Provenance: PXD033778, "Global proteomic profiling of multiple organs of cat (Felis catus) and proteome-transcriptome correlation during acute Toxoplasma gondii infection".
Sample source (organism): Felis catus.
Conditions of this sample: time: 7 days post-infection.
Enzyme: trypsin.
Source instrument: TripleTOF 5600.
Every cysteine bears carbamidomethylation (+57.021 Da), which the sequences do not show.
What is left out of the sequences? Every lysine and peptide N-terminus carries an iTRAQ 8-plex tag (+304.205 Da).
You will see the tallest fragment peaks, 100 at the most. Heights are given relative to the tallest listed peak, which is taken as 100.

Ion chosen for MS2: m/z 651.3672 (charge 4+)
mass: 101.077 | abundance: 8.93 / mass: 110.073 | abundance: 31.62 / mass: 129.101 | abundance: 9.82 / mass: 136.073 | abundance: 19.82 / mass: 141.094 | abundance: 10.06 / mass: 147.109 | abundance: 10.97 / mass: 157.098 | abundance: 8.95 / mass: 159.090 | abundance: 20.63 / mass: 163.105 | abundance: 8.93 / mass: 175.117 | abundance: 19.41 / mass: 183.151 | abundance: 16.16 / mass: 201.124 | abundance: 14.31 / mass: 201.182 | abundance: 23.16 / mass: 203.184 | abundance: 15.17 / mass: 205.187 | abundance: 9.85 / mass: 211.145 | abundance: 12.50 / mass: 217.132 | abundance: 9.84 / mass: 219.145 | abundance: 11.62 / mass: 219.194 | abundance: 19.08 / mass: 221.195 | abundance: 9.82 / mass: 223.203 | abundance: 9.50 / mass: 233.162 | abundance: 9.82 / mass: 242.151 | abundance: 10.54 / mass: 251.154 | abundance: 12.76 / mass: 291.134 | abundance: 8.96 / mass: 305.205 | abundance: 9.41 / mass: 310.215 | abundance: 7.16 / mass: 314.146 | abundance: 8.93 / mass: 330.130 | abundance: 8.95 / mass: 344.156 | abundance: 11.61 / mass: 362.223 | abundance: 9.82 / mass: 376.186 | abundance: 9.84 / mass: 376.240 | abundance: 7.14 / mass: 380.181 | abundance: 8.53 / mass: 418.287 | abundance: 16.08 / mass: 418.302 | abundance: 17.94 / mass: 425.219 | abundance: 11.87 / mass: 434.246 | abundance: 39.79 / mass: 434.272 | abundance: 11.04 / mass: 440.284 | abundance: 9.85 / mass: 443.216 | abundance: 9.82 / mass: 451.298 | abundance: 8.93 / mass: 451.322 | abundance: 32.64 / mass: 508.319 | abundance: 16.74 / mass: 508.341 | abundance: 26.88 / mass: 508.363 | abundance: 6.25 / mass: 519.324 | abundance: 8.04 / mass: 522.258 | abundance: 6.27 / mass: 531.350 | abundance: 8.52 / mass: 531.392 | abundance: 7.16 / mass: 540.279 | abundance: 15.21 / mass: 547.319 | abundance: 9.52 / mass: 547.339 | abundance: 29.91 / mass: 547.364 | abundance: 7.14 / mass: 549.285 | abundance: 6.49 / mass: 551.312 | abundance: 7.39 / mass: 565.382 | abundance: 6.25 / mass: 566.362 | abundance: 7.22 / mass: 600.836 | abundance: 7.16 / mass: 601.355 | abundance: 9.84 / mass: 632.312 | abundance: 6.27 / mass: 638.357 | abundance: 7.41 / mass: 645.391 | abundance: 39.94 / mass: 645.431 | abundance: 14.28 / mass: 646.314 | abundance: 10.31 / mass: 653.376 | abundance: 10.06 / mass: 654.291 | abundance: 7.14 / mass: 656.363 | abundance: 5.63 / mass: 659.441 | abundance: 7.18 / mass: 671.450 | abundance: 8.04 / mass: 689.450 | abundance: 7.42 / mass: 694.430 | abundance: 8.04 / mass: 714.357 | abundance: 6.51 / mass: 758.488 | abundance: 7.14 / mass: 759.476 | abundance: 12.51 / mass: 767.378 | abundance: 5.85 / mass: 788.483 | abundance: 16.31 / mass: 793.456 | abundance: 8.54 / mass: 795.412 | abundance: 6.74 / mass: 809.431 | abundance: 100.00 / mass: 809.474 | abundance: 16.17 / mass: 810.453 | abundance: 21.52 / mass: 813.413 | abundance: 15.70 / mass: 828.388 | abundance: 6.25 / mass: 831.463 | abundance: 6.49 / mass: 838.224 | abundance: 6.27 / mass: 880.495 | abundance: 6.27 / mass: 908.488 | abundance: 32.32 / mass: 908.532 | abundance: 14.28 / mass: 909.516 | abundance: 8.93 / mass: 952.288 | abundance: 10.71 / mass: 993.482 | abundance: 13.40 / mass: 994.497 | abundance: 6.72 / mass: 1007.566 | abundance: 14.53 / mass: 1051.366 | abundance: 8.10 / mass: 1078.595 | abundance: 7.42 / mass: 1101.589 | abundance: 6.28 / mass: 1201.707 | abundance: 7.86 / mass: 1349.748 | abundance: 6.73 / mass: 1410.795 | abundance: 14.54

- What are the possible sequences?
  ELFDVVANPLVDDLIHGK
Est. probability: 99%

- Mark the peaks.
  809.431 b4 | 645.391 y3 | 451.322 y1 | 908.488 b5 | 110.073 immonium H | 547.339 b2 | 508.341 y2 | 1007.566 b6 | 376.186 int. LFD | 330.130 int. VDD | 1078.595 b7 | 551.312 y7++ | 758.488 y4

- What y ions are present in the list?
  y1, y2, y3, y4 and y7.